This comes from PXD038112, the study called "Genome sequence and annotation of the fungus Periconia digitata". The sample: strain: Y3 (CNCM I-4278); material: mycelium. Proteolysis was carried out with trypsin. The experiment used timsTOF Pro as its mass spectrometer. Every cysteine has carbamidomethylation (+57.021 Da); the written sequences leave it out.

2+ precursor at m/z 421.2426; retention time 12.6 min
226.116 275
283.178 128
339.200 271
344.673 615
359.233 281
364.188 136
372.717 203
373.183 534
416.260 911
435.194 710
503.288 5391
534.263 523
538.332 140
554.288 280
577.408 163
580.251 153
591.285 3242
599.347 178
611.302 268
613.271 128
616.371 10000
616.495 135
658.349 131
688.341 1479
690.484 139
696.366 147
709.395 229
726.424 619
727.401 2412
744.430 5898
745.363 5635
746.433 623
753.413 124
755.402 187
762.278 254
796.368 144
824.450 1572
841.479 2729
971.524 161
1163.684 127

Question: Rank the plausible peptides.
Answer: PQISGALR [confident]

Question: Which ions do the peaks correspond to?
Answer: 359.233 (y3), 416.260 (y4), 503.288 (y5), 616.371 (y6), 744.430 (y7), 372.717 (y7++), 226.116 (b2), 339.200 (b3), 554.288 (b6), 599.347 (y6-NH3), 726.424 (y7-H2O), 727.401 (y7-NH3), 841.479 (precursor)

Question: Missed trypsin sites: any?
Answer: Count: 0.